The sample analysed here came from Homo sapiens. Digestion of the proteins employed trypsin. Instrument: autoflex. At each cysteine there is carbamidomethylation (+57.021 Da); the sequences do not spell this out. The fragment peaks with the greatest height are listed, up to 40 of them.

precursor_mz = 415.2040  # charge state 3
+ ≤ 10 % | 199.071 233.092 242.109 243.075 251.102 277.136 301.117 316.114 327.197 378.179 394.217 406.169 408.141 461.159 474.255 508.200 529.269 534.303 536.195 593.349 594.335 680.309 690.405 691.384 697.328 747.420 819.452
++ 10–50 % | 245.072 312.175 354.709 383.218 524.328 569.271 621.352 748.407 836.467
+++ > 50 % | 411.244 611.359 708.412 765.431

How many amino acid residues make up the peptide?
Its length is 11 residues.

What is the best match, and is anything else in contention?
YDEAGPSIVHR
Estimated probability: 0.99

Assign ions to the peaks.
- y5+, 611.36
- y7+, 765.43
- y6+, 708.41
- y3+, 411.24
- y4+, 524.33
- y8+, 836.47
- y2+, 312.18
- y6++, 354.71
- y7++, 383.22
- y7-NH3+, 748.41
- b5+, 536.20
- a2+, 251.10
- internal-DEA, 316.11
- y3-NH3+, 394.22
- y6-NH3+, 691.38
- y5-H2O+, 593.35
- y5-NH3+, 594.34
- y6-H2O+, 690.41
- internal-GPS, 242.11
- internal-PSIVH, 534.30
- b3+, 408.14
- y9-H2O++, 474.26
- a5+, 508.20
- y7-H2O+, 747.42
- b4-H2O+, 461.16

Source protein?
Actin, alpha skeletal muscle (ACTA1, P68133), residues 364 to 374 (not unique: other genes encoding it, 3).